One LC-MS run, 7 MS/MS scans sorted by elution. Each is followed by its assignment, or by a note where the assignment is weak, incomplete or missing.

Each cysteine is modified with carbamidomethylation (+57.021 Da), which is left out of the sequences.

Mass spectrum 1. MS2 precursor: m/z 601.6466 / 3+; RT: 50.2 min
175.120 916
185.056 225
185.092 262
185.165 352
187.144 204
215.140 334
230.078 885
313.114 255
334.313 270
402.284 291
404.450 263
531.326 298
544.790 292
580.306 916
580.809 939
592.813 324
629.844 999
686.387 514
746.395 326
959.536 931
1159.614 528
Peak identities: 175.120 is y1; 959.536 is y9; 544.790 is y10++; 1159.614 is y11; 580.306 is y11++; 629.844 is y12++; 686.387 is y13++; 230.078 is b2; 313.114 is b3-H2O; 187.144 is TI-CO internal; 215.140 is TI internal; 580.809 is y11++ iso1
ID: DNTTIVAEGNE[Methyl]AAVK[Methyl]SR
Match confidence: very low
Next best: DNTTIVAEGNE[Methyl]AAVKSR[Methyl] [very low]
Too few site-determining ions to place the modification firmly.
Observed mass: 1801.918 Da

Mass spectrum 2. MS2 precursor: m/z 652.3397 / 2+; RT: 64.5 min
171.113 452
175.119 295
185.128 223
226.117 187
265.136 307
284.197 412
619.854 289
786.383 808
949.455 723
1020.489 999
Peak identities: 175.119 is y1; 786.383 is y7; 949.455 is y8; 1020.489 is y9; 171.113 is b2; 284.197 is b3; 185.128 is AI internal
ID: VAIAYAANNP[Oxidation]QR
Match confidence: very low
Observed mass: 1302.665 Da

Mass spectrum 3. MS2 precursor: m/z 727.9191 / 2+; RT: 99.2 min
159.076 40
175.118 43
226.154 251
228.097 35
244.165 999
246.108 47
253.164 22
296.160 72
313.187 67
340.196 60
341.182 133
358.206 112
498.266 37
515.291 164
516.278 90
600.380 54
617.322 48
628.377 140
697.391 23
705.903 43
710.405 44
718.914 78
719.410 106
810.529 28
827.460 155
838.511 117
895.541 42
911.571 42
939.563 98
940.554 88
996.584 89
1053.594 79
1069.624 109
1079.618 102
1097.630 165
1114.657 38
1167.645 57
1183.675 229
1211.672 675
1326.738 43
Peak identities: 244.165 is y2; 358.206 is y3; 516.278 is y5; 617.322 is y6; 827.460 is y8; 940.554 is y9; 159.076 is b2; 246.108 is b3; 515.291 is b5; 628.377 is b6; 838.511 is b8; 939.563 is b9; 996.584 is b10; 1097.630 is b11; 1211.672 is b12; 226.154 is y2-H2O; 340.196 is y3-H2O; 341.182 is y3-NH3; 228.097 is b3-H2O; 498.266 is b5-NH3; 1079.618 is b11-H2O; 600.380 is a6; 911.571 is a9; 1183.675 is a12; 718.914 is p-H2O++; 719.410 is p-NH3++
ID: SASVR[Methyl]IPLTGTNPK
Match confidence: high
Calculated monoisotopic mass: 1453.8253 Da
Explained intensity: 85%
Observed mass: 1453.824 Da

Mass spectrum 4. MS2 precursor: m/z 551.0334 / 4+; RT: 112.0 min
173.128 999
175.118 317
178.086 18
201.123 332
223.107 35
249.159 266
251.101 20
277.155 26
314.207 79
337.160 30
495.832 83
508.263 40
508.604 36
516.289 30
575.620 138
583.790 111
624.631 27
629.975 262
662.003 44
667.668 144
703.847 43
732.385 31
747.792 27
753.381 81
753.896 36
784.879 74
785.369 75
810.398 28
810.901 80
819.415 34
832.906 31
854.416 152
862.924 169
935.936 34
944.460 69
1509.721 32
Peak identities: none made
ID: no peptide assigned
Observed mass: 2200.104 Da

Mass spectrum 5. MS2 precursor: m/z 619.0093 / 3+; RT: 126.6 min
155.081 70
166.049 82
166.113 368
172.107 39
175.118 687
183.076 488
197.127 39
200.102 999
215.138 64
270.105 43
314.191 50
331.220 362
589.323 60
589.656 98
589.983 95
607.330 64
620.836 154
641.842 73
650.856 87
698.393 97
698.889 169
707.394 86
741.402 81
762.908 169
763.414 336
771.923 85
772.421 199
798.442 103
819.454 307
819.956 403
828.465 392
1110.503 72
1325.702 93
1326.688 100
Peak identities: none made
ID: none found
Observed mass: 1854.006 Da

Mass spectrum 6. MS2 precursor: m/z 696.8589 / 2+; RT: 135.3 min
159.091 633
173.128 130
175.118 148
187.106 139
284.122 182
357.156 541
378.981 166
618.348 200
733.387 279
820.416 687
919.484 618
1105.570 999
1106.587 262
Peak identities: 175.118 is y1; 733.387 is y7; 820.416 is y8; 919.484 is y9; 1105.570 is y11; 357.156 is b3-H2O; 187.106 is SV internal; 159.091 is imm(W)
ID: WTSVVSD[Methyl]IGTASR
Match confidence: very low
Observed mass: 1391.703 Da

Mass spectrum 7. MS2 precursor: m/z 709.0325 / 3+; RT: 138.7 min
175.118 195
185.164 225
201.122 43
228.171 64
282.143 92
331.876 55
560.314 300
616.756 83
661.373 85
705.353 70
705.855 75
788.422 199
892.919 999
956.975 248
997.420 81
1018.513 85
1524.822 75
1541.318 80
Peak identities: 175.118 is y1; 560.314 is y5; 788.422 is y7; 705.353 is y13++; 892.919 is y16++; 956.975 is y17++; 185.164 is a2; 201.122 is SI internal; 228.171 is VK internal; 705.855 is y13++ iso1
ID: IVKPYDGSQVLDLDSINAR with a sodium ion in place of a proton (+21.982 Da) (unlocalised)
Match confidence: low
Observed mass: 2124.076 Da

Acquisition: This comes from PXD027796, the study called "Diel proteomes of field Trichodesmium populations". Experimental condition: organism: Trichodesmium; material: colonies of mixed morphology; setting: open ocean surface, subtropical Atlantic; extract: SDS protein extract, tryptic digest. Protease for the digest: trypsin. Data were collected on Q Exactive HF.